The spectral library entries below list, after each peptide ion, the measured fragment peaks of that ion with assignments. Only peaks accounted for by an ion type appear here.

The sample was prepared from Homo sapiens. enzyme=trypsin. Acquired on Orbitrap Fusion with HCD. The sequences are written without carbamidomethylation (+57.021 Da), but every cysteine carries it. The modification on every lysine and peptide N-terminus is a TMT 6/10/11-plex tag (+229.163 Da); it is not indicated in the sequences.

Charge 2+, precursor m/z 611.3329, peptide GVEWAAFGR
112.0869  94 Imm-R-NH3
120.0807  419 Imm-F
158.0924  200 y1-NH3
159.0912  167 Imm-W
175.1189  478 y1
215.1139  279 y2-NH3
230.1701  740 intact tag
232.1405  113 y2
287.1915  174 b1
358.2652  188 a2
362.1822  283 y3-NH3
379.2090  84 y3
386.2588  193 b2
433.2209  93 y4-NH3
450.2460  85 y4
487.3080  90 a3
515.3030  584 b3
521.2822  139 y5
602.3254  198 precursor-H2O 2+
673.3827  117 a4
701.3850  449 b4
707.3626  551 y6
744.4240  82 a5
772.4194  836 b5
815.4612  83 a6
836.4058  331 y7
843.4562  999 b6
935.4753  162 y8
962.5328  105 a7
990.5212  279 b7
P(correct): 99%

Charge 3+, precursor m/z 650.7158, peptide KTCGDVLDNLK
230.1702  331 intact tag
294.2169  33 b1 2+
376.2753  346 y1
424.7562  30 b3 2+
489.3598  116 y2
510.7809  999 b5 2+
560.3154  282 b6 2+
603.4035  327 y3
616.8574  218 b7 2+
644.7121  158 precursor-H2O 3+
645.0424  396 precursor-NH3 3+
674.3707  497 b8 2+
718.4306  316 y4
731.3925  189 b9 2+
787.9361  79 b10 2+
831.5147  221 y5
930.5827  187 y6
1020.5579  101 b5
1102.6329  33 y8
1119.6237  40 b6
1232.7045  32 b7
1347.7443  41 b8
P(correct): 99%

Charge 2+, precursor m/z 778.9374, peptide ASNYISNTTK
230.1700  765 intact tag
273.2120  238 a1
301.2071  339 b1
376.2752  370 y1
388.2390  206 b2
474.2875  62 a3
477.3227  266 y2
502.2824  319 b3
578.3713  236 y3
637.3506  296 a4
665.3458  703 b4
675.3881  38 y4-NH3
692.4144  257 y4
762.4142  54 y5-NH3
769.9329  374 precursor-H2O 2+
770.4279  999 precursor-NH3 2+
865.4623  188 b6
892.5311  440 y6
951.5058  47 a7
961.4864  34 b7-H2O
979.5055  200 b7
1052.5568  49 a8
1055.5942  254 y7
1062.5431  33 b8-H2O
1080.5521  180 b8
1152.6112  32 y8-NH3
1153.6083  33 a9
1163.5870  35 b9-H2O
1169.6350  169 y8
1181.6031  130 b9
1256.6699  380 y9
P(correct): 99%

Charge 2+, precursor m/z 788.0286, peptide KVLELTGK
230.1701  999 intact tag
376.2755  299 y1
433.2969  355 y2
464.8165  57 b4 2+
534.3452  347 y3
559.4323  132 a1
587.4285  677 b1
647.4296  455 y4
658.5028  118 a2
686.4969  339 b2
758.4606  50 y5-H2O
776.4734  352 y5
779.0219  285 precursor-H2O 2+
799.5805  281 b3
889.5568  459 y6
900.6339  80 a4
928.6243  590 b4
988.6258  495 y7
1013.7169  64 a5
1041.7081  300 b5
1142.7528  201 b6
1199.7788  101 b7
P(correct): 99%

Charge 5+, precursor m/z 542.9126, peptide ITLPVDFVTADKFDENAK
120.0807  639 Imm-F
230.1700  329 intact tag
235.1077  186 int. DF-CO
263.1018  176 int. DF
312.1551  249 int. PVD
343.2541  106 b1
376.2752  738 y1
426.2906  82 b2-H2O
444.3017  310 b2
447.3120  304 y2
459.2234  78 int. PVDF
473.2915  85 int. DK
529.3906  100 a3
539.3742  109 b3-H2O
557.3854  999 b3
561.3547  199 y3
620.3596  93 int. DKF
645.3792  120 int. TADK
646.8655  54 y7-NH3 2+
655.3777  79 y7 2+
673.3768  82 y4-NH3
690.3988  115 y4
704.3851  52 y8-NH3 2+
712.8940  93 y8 2+
735.3859  88 int. DKFD
739.8983  66 y9-NH3 2+
748.4129  99 y9 2+
753.5099  80 b5
788.3984  57 y5-NH3
790.4248  91 y10-NH3 2+
798.9363  205 y10 2+
805.4265  88 y5
868.5340  470 b6
935.4692  50 y6-NH3
1015.6024  102 b7
P(correct): 99%